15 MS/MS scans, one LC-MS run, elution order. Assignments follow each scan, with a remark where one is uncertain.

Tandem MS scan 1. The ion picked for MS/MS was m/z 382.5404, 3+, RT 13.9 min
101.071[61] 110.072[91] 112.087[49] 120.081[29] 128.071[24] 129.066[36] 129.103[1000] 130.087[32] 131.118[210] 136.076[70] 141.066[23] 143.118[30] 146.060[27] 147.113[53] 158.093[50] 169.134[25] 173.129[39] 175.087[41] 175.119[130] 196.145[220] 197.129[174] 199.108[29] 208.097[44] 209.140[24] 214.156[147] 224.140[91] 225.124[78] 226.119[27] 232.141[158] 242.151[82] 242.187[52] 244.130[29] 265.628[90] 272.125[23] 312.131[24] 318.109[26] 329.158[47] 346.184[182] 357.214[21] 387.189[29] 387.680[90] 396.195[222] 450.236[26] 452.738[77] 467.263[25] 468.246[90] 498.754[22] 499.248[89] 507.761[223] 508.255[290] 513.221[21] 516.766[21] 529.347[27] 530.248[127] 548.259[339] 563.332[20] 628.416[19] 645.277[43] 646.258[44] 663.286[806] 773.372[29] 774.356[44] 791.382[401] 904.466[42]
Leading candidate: IQLKDW(+15.99)NGR
Match confidence: fairly confident, 90%
Explained peaks: 101.071 is immonium Q, 112.087 is immonium R-NH3, 158.093 is y_1-NH3, 175.119 is y_1, 214.156 is a_2, 224.140 is b_2-H2O, 225.124 is b_2-NH3, 232.141 is y_2, 242.151 is b_2, 242.187 is internal LK, 244.130 is internal KD, 318.109 is internal DW(+15.99), 329.158 is y_3-NH3, 346.184 is y_3, 357.214 is internal LKD, 387.189 is y_6-H2O++, 387.680 is y_6-NH3++, 396.195 is y_6++, 452.738 is y_7++, 507.761 is y_8-H2O++, 508.255 is y_8-NH3++, 516.766 is y_8++, 530.248 is y_4-H2O, 548.259 is y_4, 645.277 is y_5-H2O, 646.258 is y_5-NH3, 663.286 is y_5, 773.372 is y_6-H2O, 774.356 is y_6-NH3, 791.382 is y_6, 904.466 is y_7

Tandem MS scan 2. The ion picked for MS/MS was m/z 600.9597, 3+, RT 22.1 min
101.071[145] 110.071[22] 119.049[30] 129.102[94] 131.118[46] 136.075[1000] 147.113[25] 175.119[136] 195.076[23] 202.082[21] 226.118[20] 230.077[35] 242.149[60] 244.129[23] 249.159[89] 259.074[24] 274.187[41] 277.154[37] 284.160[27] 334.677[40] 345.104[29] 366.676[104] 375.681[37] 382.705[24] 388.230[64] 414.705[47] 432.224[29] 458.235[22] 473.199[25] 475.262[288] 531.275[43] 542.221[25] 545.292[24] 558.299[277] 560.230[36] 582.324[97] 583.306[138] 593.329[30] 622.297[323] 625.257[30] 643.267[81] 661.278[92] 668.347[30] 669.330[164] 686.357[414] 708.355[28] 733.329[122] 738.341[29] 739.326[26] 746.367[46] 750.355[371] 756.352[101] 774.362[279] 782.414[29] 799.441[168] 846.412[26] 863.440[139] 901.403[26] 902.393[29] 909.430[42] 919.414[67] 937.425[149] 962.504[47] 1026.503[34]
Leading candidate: DNDKSTLYLQM(+15.99)SNVR as its M+1 isotope
Match confidence: confident, 99%
Explained peaks: 101.071 is immonium Q, 136.075 is immonium Y, 175.119 is y_1, 202.082 is a_2, 230.077 is b_2, 242.149 is internal LQ, 244.129 is internal DK, 249.159 is internal LY-CO, 274.187 is y_2, 277.154 is internal LY, 345.104 is b_3, 366.676 is y_6-H2O++, 375.681 is y_6++, 388.230 is y_3, 432.224 is y_7++, 458.235 is y_4-NH3, 473.199 is b_4, 475.262 is y_4, 542.221 is b_5-H2O, 558.299 is y_5-CH4SO, 560.230 is b_5, 622.297 is y_5, 643.267 is b_6-H2O, 661.278 is b_6, 686.357 is y_6-CH4SO, 733.329 is y_6-NH3, 746.367 is a_7, 750.355 is y_6, 756.352 is b_7-H2O, 774.362 is b_7, 799.441 is y_7-CH4SO, 846.412 is y_7-NH3, 863.440 is y_7, 909.430 is a_8, 919.414 is b_8-H2O, 937.425 is b_8, 962.504 is y_8-CH4SO, 1026.503 is y_8

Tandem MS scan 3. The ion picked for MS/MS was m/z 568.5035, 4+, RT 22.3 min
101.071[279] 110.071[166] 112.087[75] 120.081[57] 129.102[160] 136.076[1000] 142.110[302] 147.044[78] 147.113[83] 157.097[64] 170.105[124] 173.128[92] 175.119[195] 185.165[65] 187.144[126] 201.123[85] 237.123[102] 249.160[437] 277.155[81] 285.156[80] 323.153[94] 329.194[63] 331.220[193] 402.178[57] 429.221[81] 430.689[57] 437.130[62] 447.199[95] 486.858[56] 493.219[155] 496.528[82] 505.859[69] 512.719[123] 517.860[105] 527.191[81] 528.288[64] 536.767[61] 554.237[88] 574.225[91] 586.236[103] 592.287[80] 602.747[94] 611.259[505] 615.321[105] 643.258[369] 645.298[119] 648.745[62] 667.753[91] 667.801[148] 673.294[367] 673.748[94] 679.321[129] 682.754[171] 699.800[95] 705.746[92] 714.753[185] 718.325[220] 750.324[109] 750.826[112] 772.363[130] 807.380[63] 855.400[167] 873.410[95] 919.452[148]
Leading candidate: TYHDGVVTINM(+15.99)MC(+57.02)AESN(+0.98)RR
Match confidence: fairly confident, 90%
Other possibilities: TYHDGVVTINMM(+15.99)C(+57.02)AESN(+0.98)RR, doubtful, 5%
Explained peaks, assuming the first: 110.071 is immonium H, 112.087 is immonium R-NH3, 129.102 is internal GV-CO, 136.076 is immonium Y, 157.097 is internal GV, 173.128 is internal VT-CO, 175.119 is y_1, 201.123 is internal VT, 237.123 is a_2, 323.153 is y_5-NH3++, 331.220 is y_2, 402.178 is b_3, 429.221 is y_3-NH3, 447.199 is y_7++, 512.719 is y_8++, 554.237 is y_9-CH4SO++, 574.225 is b_5, 586.236 is y_9++, 611.259 is y_10-CH4SO++, 643.258 is y_10++, 645.298 is y_5-NH3, 667.801 is y_11-CH4SO++, 673.294 is b_6, 699.800 is y_11++, 718.325 is y_12-CH4SO++, 750.324 is y_12++, 750.826 is y_12++ M+1, 772.363 is b_7, 855.400 is b_8-H2O, 873.410 is b_8

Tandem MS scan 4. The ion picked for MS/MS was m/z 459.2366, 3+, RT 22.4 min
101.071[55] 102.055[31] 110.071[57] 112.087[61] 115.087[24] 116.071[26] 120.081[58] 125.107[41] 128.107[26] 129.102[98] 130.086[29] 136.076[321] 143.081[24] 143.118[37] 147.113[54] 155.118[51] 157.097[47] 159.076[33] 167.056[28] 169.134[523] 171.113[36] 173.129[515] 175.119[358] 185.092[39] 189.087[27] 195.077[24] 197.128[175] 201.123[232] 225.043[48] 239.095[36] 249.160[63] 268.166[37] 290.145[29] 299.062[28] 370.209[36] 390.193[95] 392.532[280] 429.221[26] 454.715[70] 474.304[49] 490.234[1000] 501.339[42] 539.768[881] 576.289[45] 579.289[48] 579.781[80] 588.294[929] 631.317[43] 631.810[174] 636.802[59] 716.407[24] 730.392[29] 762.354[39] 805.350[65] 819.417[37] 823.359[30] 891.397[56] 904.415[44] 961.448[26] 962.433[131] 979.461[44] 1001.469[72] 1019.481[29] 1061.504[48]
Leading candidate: LSPVAEE(+57.02)FRDR
Match confidence: leaning, 75%
Explained peaks: 102.055 is immonium E, 112.087 is immonium R-NH3, 120.081 is immonium F, 143.118 is internal VA-CO, 157.097 is internal SP-CO, 169.134 is internal PV-CO, 171.113 is internal VA, 173.129 is a_2, 175.119 is y_1, 185.092 is internal SP, 197.128 is internal PV, 201.123 is b_2, 268.166 is internal PVA, 290.145 is y_2, 390.193 is y_5++, 392.532 is y_9+++, 429.221 is y_3-NH3, 454.715 is y_6++, 490.234 is y_7++, 539.768 is y_8++, 576.289 is y_4-NH3, 579.289 is y_9-H2O++, 579.781 is y_9-NH3++, 588.294 is y_9++, 631.810 is y_10++, 762.354 is y_5-NH3, 891.397 is y_6-NH3, 961.448 is y_7-H2O, 962.433 is y_7-NH3, 979.461 is y_7, 1061.504 is y_8-NH3

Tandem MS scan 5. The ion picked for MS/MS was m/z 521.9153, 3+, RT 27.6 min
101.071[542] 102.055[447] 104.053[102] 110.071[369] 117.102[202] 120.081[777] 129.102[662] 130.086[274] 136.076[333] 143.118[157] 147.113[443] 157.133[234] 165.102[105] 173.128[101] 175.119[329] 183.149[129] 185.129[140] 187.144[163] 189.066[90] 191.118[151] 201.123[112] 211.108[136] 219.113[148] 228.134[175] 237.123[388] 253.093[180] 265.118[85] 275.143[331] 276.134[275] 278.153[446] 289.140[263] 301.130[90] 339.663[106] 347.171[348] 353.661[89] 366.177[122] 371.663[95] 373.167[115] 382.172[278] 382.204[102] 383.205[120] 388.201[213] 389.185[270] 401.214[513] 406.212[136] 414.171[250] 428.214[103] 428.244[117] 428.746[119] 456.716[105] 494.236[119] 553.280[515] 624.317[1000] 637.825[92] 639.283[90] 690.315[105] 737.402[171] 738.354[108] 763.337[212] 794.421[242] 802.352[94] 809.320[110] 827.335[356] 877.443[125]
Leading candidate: LN(+0.98)HQM(+15.99)EGLAFQMK
Match confidence: leaning, 70%
Other possibilities: LNHQ(+0.98)M(+15.99)EGLAFQMK, doubtful, 10%
Explained peaks, assuming the first: 101.071 is immonium Q, 102.055 is immonium E, 104.053 is immonium M, 110.071 is immonium H, 120.081 is immonium F, 129.102 is y_1-H2O, 130.086 is y_1-NH3, 147.113 is y_1, 201.123 is a_2, 211.108 is b_2-H2O, 278.153 is y_2, 347.171 is internal AFQ, 366.177 is b_3, 388.201 is y_3-H2O, 389.185 is y_3-NH3, 406.212 is y_3, 414.171 is b_7++, 494.236 is b_4, 553.280 is y_4, 624.317 is y_5, 737.402 is y_6, 763.337 is b_7-CH4SO, 794.421 is y_7, 809.320 is b_7-H2O, 827.335 is b_7

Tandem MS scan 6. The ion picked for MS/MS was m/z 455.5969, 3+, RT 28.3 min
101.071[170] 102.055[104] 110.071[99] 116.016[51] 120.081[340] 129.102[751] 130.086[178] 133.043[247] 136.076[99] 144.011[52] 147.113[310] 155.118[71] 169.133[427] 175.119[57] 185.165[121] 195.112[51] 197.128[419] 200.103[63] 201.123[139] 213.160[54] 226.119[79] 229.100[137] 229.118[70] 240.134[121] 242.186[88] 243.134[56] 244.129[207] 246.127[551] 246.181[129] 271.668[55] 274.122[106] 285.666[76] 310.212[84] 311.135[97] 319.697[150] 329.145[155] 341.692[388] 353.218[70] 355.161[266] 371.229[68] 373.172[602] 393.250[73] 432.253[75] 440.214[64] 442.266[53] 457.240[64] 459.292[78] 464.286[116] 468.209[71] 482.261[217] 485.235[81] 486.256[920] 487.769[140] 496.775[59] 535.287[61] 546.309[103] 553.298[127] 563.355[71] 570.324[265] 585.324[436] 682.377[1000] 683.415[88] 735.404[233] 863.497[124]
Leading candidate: LKEAQLPVIEN(-17.03)K
Match confidence: leaning, 75%
Explained peaks: 101.071 is immonium Q, 102.055 is immonium E, 129.102 is y_1-H2O, 130.086 is y_1-NH3, 147.113 is y_1, 169.133 is internal PV-CO, 185.165 is internal VI-CO, 197.128 is internal PV, 200.103 is internal AQ, 213.160 is internal VI, 226.119 is y_2-H2O, 242.186 is b_2, 243.134 is internal IE, 244.129 is y_2, 285.666 is b_5++, 310.212 is internal LPV, 311.135 is internal EAQ-H2O, 329.145 is internal EAQ, 341.692 is y_6++, 353.218 is b_3-H2O, 355.161 is y_3-H2O, 371.229 is b_3, 373.172 is y_3, 442.266 is b_4, 457.240 is internal KEAQ, 486.256 is y_4, 553.298 is b_5-NH3, 570.324 is b_5, 585.324 is y_5, 682.377 is y_6, 683.415 is b_6

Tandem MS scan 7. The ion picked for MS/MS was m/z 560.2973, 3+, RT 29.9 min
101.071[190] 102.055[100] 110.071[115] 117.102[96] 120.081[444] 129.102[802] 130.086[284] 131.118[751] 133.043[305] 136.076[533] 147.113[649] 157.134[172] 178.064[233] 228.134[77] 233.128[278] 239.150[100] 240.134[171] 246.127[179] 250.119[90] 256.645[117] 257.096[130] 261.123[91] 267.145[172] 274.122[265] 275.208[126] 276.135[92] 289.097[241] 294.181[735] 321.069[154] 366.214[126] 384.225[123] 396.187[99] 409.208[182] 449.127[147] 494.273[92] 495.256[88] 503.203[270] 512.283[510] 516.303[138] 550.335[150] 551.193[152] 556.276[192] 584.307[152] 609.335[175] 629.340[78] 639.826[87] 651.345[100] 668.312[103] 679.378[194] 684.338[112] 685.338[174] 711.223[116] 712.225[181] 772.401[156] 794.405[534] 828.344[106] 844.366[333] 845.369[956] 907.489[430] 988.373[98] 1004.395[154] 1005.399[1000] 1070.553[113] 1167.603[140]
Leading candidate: (+27.99)-QKVQPYLDEFQKK
Match confidence: fairly confident, 85%
Explained peaks: 101.071 is immonium Q, 102.055 is immonium E, 120.081 is immonium F, 129.102 is y_1-H2O, 130.086 is y_1-NH3, 136.076 is immonium Y, 147.113 is y_1, 256.645 is b_4++, 267.145 is b_2-H2O, 275.208 is y_2, 366.214 is b_3-H2O, 384.225 is b_3, 494.273 is b_4-H2O, 495.256 is b_4-NH3, 512.283 is b_4, 550.335 is y_4, 556.276 is b_9-H2O++, 584.307 is y_9++, 609.335 is b_5, 639.826 is y_10-NH3++, 679.378 is y_5, 772.401 is b_6, 794.405 is y_6, 907.489 is y_7, 1070.553 is y_8, 1167.603 is y_9

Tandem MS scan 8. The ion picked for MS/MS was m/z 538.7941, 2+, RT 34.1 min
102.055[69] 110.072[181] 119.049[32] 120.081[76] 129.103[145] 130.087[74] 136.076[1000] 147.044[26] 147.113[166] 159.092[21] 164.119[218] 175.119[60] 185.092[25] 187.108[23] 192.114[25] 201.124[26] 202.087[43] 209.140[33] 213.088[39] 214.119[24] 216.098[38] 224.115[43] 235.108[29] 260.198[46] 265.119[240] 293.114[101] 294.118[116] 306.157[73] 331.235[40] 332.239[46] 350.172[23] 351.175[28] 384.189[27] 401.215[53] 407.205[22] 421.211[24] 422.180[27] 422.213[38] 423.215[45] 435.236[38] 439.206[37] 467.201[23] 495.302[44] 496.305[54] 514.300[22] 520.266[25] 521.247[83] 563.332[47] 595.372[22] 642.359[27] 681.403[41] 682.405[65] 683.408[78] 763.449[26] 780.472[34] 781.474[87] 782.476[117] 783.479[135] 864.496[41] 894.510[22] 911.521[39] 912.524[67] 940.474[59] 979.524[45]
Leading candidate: PDTSIKPYR
Match confidence: leaning, 75%
Explained peaks: 136.076 is immonium Y, 175.119 is y_1, 185.092 is a_2, 213.088 is b_2, 435.236 is y_3, 563.332 is y_4, 763.449 is y_6, 864.496 is y_7, 979.524 is y_8

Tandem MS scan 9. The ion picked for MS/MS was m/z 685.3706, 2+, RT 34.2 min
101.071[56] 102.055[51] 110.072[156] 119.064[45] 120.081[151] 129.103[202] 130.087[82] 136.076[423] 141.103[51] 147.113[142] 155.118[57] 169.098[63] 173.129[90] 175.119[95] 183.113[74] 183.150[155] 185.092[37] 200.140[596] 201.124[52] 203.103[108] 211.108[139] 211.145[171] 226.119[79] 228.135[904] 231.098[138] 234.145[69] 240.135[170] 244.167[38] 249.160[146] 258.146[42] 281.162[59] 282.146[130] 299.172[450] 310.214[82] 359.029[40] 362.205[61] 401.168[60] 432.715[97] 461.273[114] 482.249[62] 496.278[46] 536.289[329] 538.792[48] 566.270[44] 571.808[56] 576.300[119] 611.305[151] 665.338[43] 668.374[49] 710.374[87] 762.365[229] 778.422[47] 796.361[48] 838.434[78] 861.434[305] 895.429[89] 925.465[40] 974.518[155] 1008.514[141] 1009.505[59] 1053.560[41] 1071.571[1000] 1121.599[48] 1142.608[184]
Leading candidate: NLAPLVE(+57.02)DVQSK
Match confidence: leaning, 75%
Explained peaks: 101.071 is immonium Q, 129.103 is y_1-H2O, 130.087 is y_1-NH3, 141.103 is internal AP-CO, 147.113 is y_1, 169.098 is internal AP, 183.150 is internal PL-CO, 200.140 is a_2, 211.108 is b_2-NH3, 211.145 is internal PL, 228.135 is b_2, 234.145 is y_2, 281.162 is b_3-H2O, 282.146 is b_3-NH3, 299.172 is b_3, 310.214 is internal PLV, 362.205 is y_3, 401.168 is internal VE(+57.02)D, 461.273 is y_4, 496.278 is internal PLVE(+57.02), 536.289 is y_9++, 571.808 is y_10++, 576.300 is y_5, 611.305 is internal PLVE(+57.02)D, 710.374 is internal PLVE(+57.02)DV, 762.365 is y_6, 861.434 is y_7, 974.518 is y_8, 1053.560 is y_9-H2O, 1071.571 is y_9, 1142.608 is y_10

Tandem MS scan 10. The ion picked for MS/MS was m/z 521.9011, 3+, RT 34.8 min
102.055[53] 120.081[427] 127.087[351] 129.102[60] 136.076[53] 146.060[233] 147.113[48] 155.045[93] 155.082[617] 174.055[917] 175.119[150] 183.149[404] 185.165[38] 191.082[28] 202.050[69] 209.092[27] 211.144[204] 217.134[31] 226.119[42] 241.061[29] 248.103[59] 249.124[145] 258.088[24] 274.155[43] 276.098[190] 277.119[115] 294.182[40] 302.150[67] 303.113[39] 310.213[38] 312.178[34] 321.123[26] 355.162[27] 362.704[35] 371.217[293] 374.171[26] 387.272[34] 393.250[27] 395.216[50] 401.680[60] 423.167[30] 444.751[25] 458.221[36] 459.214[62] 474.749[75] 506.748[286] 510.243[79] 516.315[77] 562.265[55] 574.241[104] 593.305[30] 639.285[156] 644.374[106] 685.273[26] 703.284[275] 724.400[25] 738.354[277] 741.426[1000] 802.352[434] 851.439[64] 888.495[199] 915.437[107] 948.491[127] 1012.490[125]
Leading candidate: GW(+31.99)FEPIVEDM(+15.99)HR
Match confidence: fairly confident, 85%
Explained peaks: 102.055 is immonium E, 120.081 is immonium F, 175.119 is y_1, 248.103 is a_2, 258.088 is b_2-H2O, 276.098 is b_2, 310.213 is internal PIV, 312.178 is y_2, 374.171 is internal FEP, 395.216 is y_3-CH4SO, 401.680 is y_6++, 423.167 is b_3, 458.221 is y_7++, 459.214 is y_3, 474.749 is y_8-CH4SO++, 506.748 is y_8++, 510.243 is y_4-CH4SO, 562.265 is y_9-H2O++, 574.241 is y_4, 639.285 is y_5-CH4SO, 685.273 is y_5-H2O, 703.284 is y_5, 738.354 is y_6-CH4SO, 802.352 is y_6, 851.439 is y_7-CH4SO, 915.437 is y_7, 948.491 is y_8-CH4SO, 1012.490 is y_8

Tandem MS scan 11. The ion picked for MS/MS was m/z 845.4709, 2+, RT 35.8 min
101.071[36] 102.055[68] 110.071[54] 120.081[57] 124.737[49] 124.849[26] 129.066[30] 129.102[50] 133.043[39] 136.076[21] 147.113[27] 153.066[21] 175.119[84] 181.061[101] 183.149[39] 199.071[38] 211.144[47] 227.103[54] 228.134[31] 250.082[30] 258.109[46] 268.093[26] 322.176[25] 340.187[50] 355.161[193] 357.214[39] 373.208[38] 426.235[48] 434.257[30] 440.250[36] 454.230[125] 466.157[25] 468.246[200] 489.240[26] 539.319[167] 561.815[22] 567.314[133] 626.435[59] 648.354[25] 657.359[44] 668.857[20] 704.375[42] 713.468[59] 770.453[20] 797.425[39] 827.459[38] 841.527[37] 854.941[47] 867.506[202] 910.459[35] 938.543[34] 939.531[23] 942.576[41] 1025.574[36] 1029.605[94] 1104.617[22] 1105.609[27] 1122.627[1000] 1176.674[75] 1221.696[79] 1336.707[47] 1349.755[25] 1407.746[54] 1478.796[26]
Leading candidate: LPEQVPSAPPQGVTLR as its M+1 isotope
Match confidence: confident, 99%
Explained peaks: 101.071 is immonium Q, 102.055 is immonium E, 175.119 is y_1, 183.149 is a_2, 211.144 is b_2, 227.103 is internal PE, 228.134 is internal QV, 258.109 is internal EQ, 322.176 is b_3-H2O, 340.187 is b_3, 355.161 is internal PEQ, 434.257 is y_8++, 440.250 is a_4, 454.230 is internal PEQV, 468.246 is b_4, 539.319 is a_5, 561.815 is y_11++, 567.314 is b_5, 770.453 is y_7, 867.506 is y_8, 938.543 is y_9, 1025.574 is y_10, 1104.617 is y_11-H2O, 1105.609 is y_11-NH3, 1122.627 is y_11, 1221.696 is y_12, 1349.755 is y_13, 1478.796 is y_14

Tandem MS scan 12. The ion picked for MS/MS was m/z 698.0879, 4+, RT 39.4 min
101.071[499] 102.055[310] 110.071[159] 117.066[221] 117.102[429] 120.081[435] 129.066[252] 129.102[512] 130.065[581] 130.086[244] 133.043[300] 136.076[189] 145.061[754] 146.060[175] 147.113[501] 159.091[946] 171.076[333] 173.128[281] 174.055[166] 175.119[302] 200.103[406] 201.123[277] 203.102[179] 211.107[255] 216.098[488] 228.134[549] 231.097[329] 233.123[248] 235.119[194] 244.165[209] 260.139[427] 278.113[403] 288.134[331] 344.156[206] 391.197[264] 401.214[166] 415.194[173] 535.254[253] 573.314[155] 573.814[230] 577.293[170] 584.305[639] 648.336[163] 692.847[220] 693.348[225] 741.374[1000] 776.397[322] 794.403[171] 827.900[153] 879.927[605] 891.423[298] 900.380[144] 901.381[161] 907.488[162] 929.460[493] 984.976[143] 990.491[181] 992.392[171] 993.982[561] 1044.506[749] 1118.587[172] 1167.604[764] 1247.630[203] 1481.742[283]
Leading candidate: SGAQATWTEVSW(+3.99)PHEKVDGALC(+57.02)LDK
Match confidence: fairly confident, 90%
Explained peaks: 101.071 is immonium Q, 102.055 is immonium E, 110.071 is immonium H, 117.066 is a_2, 129.066 is internal GA, 129.102 is y_1-H2O, 130.086 is y_1-NH3, 133.043 is immonium C(cam), 145.061 is b_2, 147.113 is y_1, 159.091 is immonium W, 200.103 is internal AQ, 203.102 is internal TE-CO, 216.098 is b_3, 231.097 is internal TE, 235.119 is internal PH, 260.139 is internal TW-CO, 278.113 is internal SW(+3.99), 288.134 is internal TW, 344.156 is b_4, 415.194 is b_5, 535.254 is y_4, 648.336 is y_5, 692.847 is y_12++, 693.348 is y_12++ M+1, 741.374 is y_13++, 776.397 is y_7, 827.900 is y_14-NH3++, 879.927 is y_15++, 891.423 is y_8, 929.460 is y_16++, 984.976 is y_17-H2O++, 990.491 is y_9, 993.982 is y_17++, 1044.506 is y_18++, 1118.587 is y_10, 1247.630 is y_11, 1481.742 is y_13

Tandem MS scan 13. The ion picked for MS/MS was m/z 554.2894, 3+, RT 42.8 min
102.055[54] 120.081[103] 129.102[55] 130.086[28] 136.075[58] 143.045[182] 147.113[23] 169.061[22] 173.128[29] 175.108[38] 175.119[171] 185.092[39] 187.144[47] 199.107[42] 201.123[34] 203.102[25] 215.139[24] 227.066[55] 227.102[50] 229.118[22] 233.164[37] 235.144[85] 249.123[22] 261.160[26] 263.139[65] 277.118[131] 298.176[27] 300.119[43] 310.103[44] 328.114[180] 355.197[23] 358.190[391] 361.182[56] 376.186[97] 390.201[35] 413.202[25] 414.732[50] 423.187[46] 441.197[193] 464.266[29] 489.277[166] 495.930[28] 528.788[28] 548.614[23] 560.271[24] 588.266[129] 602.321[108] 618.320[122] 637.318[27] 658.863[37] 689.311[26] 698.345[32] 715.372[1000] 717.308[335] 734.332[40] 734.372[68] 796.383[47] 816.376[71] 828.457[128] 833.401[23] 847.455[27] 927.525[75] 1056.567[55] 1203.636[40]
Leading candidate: not identified

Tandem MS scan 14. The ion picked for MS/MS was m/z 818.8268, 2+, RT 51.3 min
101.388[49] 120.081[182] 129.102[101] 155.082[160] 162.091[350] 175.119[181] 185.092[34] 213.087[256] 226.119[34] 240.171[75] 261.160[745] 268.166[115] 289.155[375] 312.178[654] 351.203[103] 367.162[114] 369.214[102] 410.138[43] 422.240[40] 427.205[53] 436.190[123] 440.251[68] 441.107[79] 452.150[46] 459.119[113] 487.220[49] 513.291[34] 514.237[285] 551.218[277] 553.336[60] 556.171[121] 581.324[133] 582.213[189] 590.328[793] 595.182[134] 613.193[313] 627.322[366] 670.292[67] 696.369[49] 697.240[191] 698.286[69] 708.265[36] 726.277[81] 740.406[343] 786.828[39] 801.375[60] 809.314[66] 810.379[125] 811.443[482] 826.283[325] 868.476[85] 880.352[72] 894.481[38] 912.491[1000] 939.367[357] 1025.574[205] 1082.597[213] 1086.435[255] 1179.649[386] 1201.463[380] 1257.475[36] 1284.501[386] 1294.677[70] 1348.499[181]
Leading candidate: (+26.02)-VYM(+15.99)DFLEDC(+57.02)C(+57.02)SR
Match confidence: fairly confident, 85%
Explained peaks: 120.081 is immonium F, 175.119 is y_1, 261.160 is a_2, 289.155 is b_2, 410.138 is internal M(+15.99)DF, 436.190 is b_3, 487.220 is b_4-CH4SO, 551.218 is b_4, 582.213 is y_4, 670.292 is a_5, 697.240 is y_5, 698.286 is b_5, 786.828 is prec-CH4SO++, 826.283 is y_6, 939.367 is y_7, 1086.435 is y_8, 1201.463 is y_9, 1284.501 is y_10-CH4SO, 1348.499 is y_10

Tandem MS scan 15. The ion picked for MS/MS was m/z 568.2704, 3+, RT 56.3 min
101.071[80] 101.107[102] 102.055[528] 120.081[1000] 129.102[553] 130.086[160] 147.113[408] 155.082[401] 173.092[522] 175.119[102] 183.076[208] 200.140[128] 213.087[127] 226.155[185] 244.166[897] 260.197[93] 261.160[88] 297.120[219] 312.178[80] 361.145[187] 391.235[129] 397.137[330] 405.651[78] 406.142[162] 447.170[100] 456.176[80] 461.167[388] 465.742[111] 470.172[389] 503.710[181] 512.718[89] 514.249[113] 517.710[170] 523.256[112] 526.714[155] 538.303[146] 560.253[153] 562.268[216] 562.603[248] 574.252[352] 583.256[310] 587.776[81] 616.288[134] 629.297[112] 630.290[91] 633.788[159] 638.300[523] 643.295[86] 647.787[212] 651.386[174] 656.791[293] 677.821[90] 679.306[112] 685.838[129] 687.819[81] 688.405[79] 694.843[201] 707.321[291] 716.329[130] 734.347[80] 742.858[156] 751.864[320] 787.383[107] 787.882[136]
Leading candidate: EANLTEDQILFFPK, carrying a calcium ion in place of two protons (+37.947 Da) at an undetermined site
Match confidence: fairly confident, 90%
Explained peaks: 101.071 is immonium Q, 101.107 is immonium K, 102.055 is a_1, 120.081 is immonium F, 129.102 is y_1-H2O, 130.086 is y_1-NH3, 147.113 is y_1, 173.092 is a_2, 183.076 is b_2-H2O, 226.155 is y_2-H2O, 244.166 is y_2, 261.160 is internal LF, 297.120 is b_3-H2O, 391.235 is y_3, 514.249 is y_8-H2O++, 523.256 is y_8++, 538.303 is y_4, 562.268 is prec-H2O+++, 562.603 is prec-H2O+++ M+1, 587.776 is y_9++, 629.297 is y_10-H2O++, 638.300 is y_10++, 651.386 is y_5, 685.838 is y_11-H2O++, 694.843 is y_11++, 742.858 is y_12-H2O++, 751.864 is y_12++, 787.383 is y_13++, 787.882 is y_13++ M+1

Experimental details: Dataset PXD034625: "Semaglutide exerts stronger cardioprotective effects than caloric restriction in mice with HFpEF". The sample material stems from Mus musculus. Digestion of the proteins employed trypsin. The fragmentation method was HCD.